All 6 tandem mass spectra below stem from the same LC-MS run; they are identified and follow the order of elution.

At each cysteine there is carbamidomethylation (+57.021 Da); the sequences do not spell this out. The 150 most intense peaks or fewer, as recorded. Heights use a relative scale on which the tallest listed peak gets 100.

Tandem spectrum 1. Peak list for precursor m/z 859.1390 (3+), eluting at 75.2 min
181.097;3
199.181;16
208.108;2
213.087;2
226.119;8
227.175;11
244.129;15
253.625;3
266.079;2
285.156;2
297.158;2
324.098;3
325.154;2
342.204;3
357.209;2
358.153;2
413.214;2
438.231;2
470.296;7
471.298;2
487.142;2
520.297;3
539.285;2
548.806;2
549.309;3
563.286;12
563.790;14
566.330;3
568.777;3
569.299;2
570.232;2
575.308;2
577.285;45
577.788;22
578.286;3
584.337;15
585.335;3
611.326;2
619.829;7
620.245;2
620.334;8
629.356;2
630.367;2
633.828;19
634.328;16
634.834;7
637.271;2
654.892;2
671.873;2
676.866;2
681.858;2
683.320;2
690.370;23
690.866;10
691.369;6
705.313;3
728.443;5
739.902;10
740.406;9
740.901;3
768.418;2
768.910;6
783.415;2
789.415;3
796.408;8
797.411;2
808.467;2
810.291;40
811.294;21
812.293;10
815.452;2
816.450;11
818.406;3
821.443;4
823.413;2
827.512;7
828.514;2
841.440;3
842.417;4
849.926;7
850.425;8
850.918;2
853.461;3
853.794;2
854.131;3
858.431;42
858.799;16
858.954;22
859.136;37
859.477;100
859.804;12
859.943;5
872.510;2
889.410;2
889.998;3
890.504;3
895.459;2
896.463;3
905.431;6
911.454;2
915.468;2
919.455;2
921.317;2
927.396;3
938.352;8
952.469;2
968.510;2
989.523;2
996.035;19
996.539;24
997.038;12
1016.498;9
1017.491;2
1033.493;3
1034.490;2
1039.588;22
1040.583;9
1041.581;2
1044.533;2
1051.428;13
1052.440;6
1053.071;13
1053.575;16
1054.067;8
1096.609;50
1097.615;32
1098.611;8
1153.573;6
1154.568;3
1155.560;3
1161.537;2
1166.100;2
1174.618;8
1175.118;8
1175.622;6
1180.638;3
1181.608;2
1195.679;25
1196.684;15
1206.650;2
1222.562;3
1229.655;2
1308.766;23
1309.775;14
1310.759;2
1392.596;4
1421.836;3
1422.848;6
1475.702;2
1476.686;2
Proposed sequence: ILDKNPDYGHILVGPDVTRPINK picked at isotope +1 0.99
Backbone bonds with an ion: 14 of 22
Source protein: Heparanase (NEMVEDRAFT_v1g242049, A7S0R9)
Observed mass: 2574.395 Da (M+1 peak)
Assigned peaks: 728.443 [y6]; 827.512 [y7]; 1039.588 [y9]; 520.297 [y9^2]; 1096.609 [y10]; 548.806 [y10^2]; 1195.679 [y11]; 1308.766 [y12]; 654.892 [y12^2]; 1421.836 [y13]; 808.467 [y15^2]; 889.998 [y16^2]; 996.035 [y18^2]; 1053.071 [y19^2]; 1174.618 [y21^2]; 783.415 [y21^3]; 227.175 [b2]; 342.204 [b3]; 470.296 [b4]; 584.337 [b5]; 796.408 [b7]; 1016.498 [b9]; 1153.573 [b10]; 577.285 [b10^2]; 633.828 [b11^2]; 690.370 [b12^2]; 739.902 [b13^2]; 768.418 [b14^2]; 244.129 [y2-NH3]; 357.209 [y3-NH3]; 1044.533 [y19-NH3^2]; 1166.100 [y21-NH3^2]; 566.330 [b5-H2O]; 568.777 [b10-NH3^2]; 681.858 [b12-NH3^2]; 915.468 [b17-NH3^2]; 199.181 [a2]; 213.087 [internal PD]; 358.153 [internal YGH]; 570.232 [internal PDYGH]; 471.298 [b4+i]; 549.309 [y10^2+i]; 577.788 [b10^2+i]; 578.286 [b10^2+2i]; 634.328 [b11^2+i]; 634.834 [b11^2+2i]; 690.866 [b12^2+i]; 691.369 [b12^2+2i]; 740.406 [b13^2+i]; 797.411 [b7+i]; 828.514 [y7+i]; 890.504 [y16^2+i]; 996.539 [y18^2+i]; 997.038 [y18^2+2i]; 1040.583 [y9+i]; 1041.581 [y9+2i]; 1053.575 [y19^2+i]; 1097.615 [y10+i]; 1098.611 [y10+2i]; 1154.568 [b10+i]; 1175.118 [y21^2+i]; 1175.622 [y21^2+2i]; 1196.684 [y11+i]; 1309.775 [y12+i]; 1422.848 [y13+i]

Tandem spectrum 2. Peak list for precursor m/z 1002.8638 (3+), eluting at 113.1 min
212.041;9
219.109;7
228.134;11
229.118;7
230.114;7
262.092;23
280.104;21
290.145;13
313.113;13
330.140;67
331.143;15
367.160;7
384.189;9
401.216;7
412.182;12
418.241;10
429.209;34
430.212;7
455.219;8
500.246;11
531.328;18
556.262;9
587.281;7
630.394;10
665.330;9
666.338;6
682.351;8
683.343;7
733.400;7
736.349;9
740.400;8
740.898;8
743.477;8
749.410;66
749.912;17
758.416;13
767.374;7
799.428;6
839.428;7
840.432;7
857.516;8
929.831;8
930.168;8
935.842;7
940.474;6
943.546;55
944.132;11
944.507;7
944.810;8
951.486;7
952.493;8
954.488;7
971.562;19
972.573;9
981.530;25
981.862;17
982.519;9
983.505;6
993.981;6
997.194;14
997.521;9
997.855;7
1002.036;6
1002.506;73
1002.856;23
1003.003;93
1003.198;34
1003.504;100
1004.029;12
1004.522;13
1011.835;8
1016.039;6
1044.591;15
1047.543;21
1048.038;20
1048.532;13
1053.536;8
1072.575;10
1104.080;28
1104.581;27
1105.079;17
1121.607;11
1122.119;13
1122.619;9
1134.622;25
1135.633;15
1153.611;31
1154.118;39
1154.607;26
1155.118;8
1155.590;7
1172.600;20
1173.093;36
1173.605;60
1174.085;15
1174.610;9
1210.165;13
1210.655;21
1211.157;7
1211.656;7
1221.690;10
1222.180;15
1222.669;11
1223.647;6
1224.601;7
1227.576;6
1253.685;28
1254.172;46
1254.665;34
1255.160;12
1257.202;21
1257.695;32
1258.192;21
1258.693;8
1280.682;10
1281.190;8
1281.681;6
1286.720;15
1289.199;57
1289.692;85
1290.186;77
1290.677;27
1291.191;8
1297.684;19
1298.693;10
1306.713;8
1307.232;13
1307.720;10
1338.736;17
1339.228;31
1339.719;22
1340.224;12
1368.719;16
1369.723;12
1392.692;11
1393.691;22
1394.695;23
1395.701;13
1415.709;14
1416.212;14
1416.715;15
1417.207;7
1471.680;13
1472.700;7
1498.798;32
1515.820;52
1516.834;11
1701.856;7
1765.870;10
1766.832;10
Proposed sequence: SNQVASLVISKLSYM[Oxidation]AYYNNLVLKDR picked at isotope +1 0.99
Backbone bonds with an ion: 18 of 25
Source protein: Vitellogenin (NEMVEDRAFT_v1g205229, A7S177)
Observed mass: 3005.570 Da (M+1 peak)
Assigned peaks: 290.145 [y2]; 418.241 [y3]; 531.328 [y4]; 630.394 [y5]; 743.477 [y6]; 857.516 [y7]; 971.562 [y8]; 1134.622 [y9]; 1297.684 [y10]; 1368.719 [y11]; 1765.870 [y14]; 1047.543 [y17^2]; 1104.080 [y18^2]; 1153.611 [y19^2]; 1210.165 [y20^2]; 1253.685 [y21^2]; 1289.199 [y22^2]; 1338.736 [y23^2]; 330.140 [b3]; 429.209 [b4]; 500.246 [b5]; 587.281 [b6]; 799.428 [b8]; 401.216 [y3-NH3]; 1280.682 [y10-NH3]; 1701.856 [y14-CH4SO]; 1121.607 [y19-CH4SO^2]; 313.113 [b3-NH3]; 412.182 [b4-NH3]; 682.351 [b7-H2O]; 683.343 [b7-NH3]; 981.530 [b10-H2O]; 982.519 [b10-NH3]; 331.143 [b3+i]; 430.212 [b4+i]; 972.573 [y8+i]; 1048.038 [y17^2+i]; 1048.532 [y17^2+2i]; 1104.581 [y18^2+i]; 1105.079 [y18^2+2i]; 1122.119 [y19-CH4SO^2+i]; 1122.619 [y19-CH4SO^2+2i]; 1135.633 [y9+i]; 1154.118 [y19^2+i]; 1281.681 [y10-NH3+i]; 1289.692 [y22^2+i]; 1290.186 [y22^2+2i]; 1290.677 [y22^2+3i]; 1298.693 [y10+i]; 1339.228 [y23^2+i]; 1339.719 [y23^2+2i]; 1340.224 [y23^2+3i]; 1369.723 [y11+i]

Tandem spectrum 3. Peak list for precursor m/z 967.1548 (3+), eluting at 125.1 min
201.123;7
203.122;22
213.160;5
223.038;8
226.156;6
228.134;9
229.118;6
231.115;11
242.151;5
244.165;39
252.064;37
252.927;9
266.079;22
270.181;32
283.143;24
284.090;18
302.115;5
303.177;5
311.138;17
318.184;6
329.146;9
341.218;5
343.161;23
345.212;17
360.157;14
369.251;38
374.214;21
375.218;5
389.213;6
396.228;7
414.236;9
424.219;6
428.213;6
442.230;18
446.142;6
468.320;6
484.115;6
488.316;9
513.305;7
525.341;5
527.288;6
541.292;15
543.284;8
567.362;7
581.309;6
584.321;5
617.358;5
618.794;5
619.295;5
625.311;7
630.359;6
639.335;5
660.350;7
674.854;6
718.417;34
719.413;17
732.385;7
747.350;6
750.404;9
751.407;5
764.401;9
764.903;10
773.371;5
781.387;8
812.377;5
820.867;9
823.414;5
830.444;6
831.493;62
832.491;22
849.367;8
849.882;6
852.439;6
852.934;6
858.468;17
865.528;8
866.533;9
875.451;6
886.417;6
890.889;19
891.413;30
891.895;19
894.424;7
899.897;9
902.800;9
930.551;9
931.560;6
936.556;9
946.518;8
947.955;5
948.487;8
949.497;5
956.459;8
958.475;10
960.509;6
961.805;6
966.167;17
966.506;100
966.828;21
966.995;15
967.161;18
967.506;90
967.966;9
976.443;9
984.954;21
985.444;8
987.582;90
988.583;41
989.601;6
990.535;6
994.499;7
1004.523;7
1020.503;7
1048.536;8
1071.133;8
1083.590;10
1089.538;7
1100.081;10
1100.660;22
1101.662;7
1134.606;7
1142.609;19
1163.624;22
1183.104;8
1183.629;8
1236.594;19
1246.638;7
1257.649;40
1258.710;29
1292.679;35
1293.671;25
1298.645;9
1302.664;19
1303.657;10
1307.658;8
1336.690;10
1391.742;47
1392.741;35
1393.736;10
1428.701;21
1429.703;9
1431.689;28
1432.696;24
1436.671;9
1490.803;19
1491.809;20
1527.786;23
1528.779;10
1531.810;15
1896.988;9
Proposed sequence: MSTGPDLHHFIMGSEGTLGVITEVTLR picked at isotope +1 0.90
Backbone bonds with an ion: 12 of 26
Observed mass: 2898.443 Da (M+1 peak)
Assigned peaks: 488.316 [y4]; 617.358 [y5]; 718.417 [y6]; 831.493 [y7]; 930.551 [y8]; 987.582 [y9]; 1100.660 [y10]; 1531.810 [y15]; 976.443 [b9]; 1236.594 [b11]; 618.794 [b11^2]; 820.867 [b15^2]; 849.367 [b16^2]; 899.897 [b17^2]; 956.459 [b18^2]; 984.954 [b19^2]; 823.414 [y16-NH3^2]; 302.115 [b3-H2O]; 747.350 [b14-H2O^2]; 890.889 [b17-H2O^2]; 270.181 [internal LGV]; 343.161 [internal STGP]; 619.295 [b11^2+i]; 832.491 [y7+i]; 931.560 [y8+i]; 988.583 [y9+i]; 1101.662 [y10+i]

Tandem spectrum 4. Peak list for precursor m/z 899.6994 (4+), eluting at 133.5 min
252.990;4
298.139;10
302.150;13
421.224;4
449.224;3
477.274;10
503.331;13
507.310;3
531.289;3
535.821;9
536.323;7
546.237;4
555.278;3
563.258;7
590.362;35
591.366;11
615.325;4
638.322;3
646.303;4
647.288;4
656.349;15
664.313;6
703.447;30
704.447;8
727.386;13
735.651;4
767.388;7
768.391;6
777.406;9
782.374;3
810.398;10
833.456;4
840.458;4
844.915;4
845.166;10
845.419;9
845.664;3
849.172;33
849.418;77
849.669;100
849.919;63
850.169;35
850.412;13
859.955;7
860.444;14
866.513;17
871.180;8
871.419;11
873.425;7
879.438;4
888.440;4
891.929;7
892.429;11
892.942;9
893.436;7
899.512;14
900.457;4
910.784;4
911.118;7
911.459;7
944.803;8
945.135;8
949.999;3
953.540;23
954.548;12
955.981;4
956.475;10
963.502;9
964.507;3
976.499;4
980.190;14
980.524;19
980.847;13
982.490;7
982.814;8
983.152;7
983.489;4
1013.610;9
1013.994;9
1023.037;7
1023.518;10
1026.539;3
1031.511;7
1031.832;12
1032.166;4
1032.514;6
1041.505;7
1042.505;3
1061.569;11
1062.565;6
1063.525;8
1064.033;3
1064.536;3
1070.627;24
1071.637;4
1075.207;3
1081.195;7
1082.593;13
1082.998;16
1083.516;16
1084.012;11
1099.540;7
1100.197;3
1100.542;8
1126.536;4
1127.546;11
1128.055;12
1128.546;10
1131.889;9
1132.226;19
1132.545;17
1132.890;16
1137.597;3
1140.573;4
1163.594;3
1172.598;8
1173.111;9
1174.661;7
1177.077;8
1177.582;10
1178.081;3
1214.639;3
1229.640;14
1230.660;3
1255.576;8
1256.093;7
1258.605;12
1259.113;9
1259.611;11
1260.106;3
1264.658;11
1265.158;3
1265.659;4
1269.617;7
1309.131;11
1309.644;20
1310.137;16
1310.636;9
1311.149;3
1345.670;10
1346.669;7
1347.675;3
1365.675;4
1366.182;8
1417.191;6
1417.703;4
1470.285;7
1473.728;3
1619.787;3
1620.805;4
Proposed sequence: ISPGFFNTLTYVEVDKYSTSDFESYLSSIKR picked at isotope +2 0.95
Backbone bonds with an ion: 20 of 30
Source protein: Protein DD3-3 (NEMVEDRAFT_v1g239646, A7RNS1)
Observed mass: 3594.768 Da (M+2 peak)
Assigned peaks: 503.331 [y4]; 590.362 [y5]; 703.447 [y6]; 866.513 [y7]; 953.540 [y8]; 477.274 [y8^2]; 1082.593 [y9]; 1229.640 [y10]; 615.325 [y10^2]; 1619.787 [y14]; 810.398 [y14^2]; 891.929 [y15^2]; 955.981 [y16^2]; 1127.546 [y19^2]; 1177.077 [y20^2]; 1258.605 [y21^2]; 1309.131 [y22^2]; 1365.675 [y23^2]; 910.784 [y23^3]; 982.490 [y25^3]; 1099.540 [y28^3]; 1131.889 [y29^3]; 849.172 [y29^4]; 1031.511 [b18^2]; 1140.573 [b30^3]; 302.150 [internal PGF]; 563.258 [internal PGFFN]; 664.313 [internal PGFFNT]; 591.366 [y5+i]; 704.447 [y6+i]; 849.418 [y29^4+i]; 849.669 [y29^4+2i]; 849.919 [y29^4+3i]; 892.429 [y15^2+i]; 911.118 [y23^3+i]; 911.459 [y23^3+2i]; 954.548 [y8+i]; 956.475 [y16^2+i]; 1128.055 [y19^2+i]; 1132.226 [y29^3+i]; 1177.582 [y20^2+i]; 1178.081 [y20^2+2i]; 1259.113 [y21^2+i]; 1259.611 [y21^2+2i]; 1260.106 [y21^2+3i]; 1366.182 [y23^2+i]

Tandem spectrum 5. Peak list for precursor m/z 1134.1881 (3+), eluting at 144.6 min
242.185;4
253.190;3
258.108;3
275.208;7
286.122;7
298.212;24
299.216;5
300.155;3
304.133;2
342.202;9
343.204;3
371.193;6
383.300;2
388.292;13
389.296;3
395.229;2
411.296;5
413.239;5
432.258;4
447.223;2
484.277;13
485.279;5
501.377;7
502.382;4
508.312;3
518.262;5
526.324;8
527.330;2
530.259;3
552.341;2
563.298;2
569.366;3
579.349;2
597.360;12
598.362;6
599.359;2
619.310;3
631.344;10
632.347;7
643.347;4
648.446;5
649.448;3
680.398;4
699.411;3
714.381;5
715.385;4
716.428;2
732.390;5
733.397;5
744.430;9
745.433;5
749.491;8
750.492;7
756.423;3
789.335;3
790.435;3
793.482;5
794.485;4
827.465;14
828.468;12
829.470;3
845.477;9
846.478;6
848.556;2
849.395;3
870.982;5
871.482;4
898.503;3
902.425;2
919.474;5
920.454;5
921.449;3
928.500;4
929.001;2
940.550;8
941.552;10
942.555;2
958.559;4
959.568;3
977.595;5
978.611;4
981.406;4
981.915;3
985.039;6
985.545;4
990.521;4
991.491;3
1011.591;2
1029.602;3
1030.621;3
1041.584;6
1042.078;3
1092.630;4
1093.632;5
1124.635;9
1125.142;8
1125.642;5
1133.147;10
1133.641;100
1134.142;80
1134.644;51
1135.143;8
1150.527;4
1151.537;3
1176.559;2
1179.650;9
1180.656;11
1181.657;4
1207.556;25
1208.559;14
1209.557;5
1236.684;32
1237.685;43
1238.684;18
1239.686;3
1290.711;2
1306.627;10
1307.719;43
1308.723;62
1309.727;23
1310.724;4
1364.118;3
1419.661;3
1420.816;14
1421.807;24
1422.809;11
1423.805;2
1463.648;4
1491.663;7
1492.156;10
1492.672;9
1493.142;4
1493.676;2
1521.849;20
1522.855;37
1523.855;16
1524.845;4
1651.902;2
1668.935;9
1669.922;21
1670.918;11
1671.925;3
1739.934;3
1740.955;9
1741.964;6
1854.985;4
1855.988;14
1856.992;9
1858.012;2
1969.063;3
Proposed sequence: ATMIGAQEMDEDREATETLVGCAENLMSAVR picked at isotope +2 0.90
Backbone bonds with an ion: 11 of 30
Source protein: Vinculin (NEMVEDRAFT_v1g245872, A7SKI3)
Observed mass: 3399.542 Da (M+2 peak)
Assigned peaks: 432.258 [y4]; 563.298 [y5]; 790.435 [y7]; 919.474 [y8]; 990.521 [y9]; 1150.527 [y10]; 1207.556 [y11]; 1306.627 [y12]; 1491.663 [y27^2]; 304.133 [b3]; 789.335 [b14^2]; 286.122 [b3-H2O]; 981.406 [b18-H2O^2]; 981.915 [b18-H2O^2+i]; 1151.537 [y10+i]; 1208.559 [y11+i]; 1209.557 [y11+2i]; 1492.156 [y27^2+i]

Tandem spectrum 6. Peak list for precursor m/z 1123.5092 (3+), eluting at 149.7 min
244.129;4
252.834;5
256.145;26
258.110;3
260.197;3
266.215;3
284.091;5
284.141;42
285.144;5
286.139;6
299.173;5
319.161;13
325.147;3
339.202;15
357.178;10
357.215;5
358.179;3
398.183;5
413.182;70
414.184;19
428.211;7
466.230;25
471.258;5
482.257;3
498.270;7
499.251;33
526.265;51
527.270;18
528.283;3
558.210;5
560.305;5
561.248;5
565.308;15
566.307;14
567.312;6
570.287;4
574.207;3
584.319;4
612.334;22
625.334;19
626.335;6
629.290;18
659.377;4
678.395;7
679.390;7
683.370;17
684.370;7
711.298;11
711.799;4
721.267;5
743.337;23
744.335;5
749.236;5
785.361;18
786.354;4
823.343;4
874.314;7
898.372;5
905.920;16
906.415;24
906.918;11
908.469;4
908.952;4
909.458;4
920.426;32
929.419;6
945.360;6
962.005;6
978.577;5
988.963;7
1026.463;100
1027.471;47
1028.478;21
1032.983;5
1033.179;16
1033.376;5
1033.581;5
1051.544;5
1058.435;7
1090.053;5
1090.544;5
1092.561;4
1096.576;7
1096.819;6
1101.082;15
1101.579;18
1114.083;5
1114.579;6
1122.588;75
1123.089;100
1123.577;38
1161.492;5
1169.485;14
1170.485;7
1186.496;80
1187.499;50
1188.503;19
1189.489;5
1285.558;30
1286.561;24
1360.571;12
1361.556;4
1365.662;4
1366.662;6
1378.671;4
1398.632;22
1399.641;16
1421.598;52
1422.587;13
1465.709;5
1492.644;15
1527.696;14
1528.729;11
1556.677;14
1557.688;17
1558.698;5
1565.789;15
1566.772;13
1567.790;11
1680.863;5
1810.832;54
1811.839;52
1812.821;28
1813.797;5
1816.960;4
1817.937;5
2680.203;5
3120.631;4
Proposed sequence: GVEAAALANDACGCPVPWELVCPWNYFDGK picked at isotope +2 0.98
Backbone bonds with an ion: 18 of 29
Source protein: Constitutive coactivator of PPAR-gamma-like protein 1 homolog (NEMVEDRAFT_v1g240506, A7RT77)
Observed mass: 3367.506 Da (M+2 peak)
Assigned peaks: 319.161 [y3]; 466.230 [y4]; 629.290 [y5]; 743.337 [y6]; 929.419 [y7]; 1026.463 [y8]; 1186.496 [y9]; 1285.558 [y10]; 1398.632 [y11]; 1527.696 [y12]; 1810.832 [y14]; 905.920 [y14^2]; 286.139 [b3]; 357.178 [b4]; 428.211 [b5]; 499.251 [b6]; 612.334 [b7]; 683.370 [b8]; 1360.571 [b14]; 1556.677 [b16]; 1169.485 [y9-NH3]; 471.258 [a6]; 256.145 [internal PW-CO]; 284.141 [internal PW]; 299.173 [internal LAN]; 398.183 [internal PWN]; 413.182 [internal PWE]; 526.265 [internal PWEL]; 528.283 [internal WELV]; 558.210 [internal CPWN]; 561.248 [internal PWNY]; 625.334 [internal PWELV]; 785.361 [internal PWELVC]; 823.343 [internal PWNYFD]; 285.144 [internal PW+i]; 358.179 [b4+i]; 414.184 [internal PWE+i]; 527.270 [internal PWEL+i]; 626.335 [internal PWELV+i]; 684.370 [b8+i]; 744.335 [y6+i]; 906.415 [y14^2+i]; 906.918 [y14^2+2i]; 1027.471 [y8+i]; 1028.478 [y8+2i]; 1170.485 [y9-NH3+i]; 1187.499 [y9+i]; 1188.503 [y9+2i]; 1286.561 [y10+i]; 1399.641 [y11+i]; 1557.688 [b16+i]; 1558.698 [b16+2i]; 1811.839 [y14+i]

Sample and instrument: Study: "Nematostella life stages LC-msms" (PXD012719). The sample was sourced from Nematostella vectensis. Digest: trypsin. The mass spectrometer used was Q Exactive, with HCD as the fragmentation method.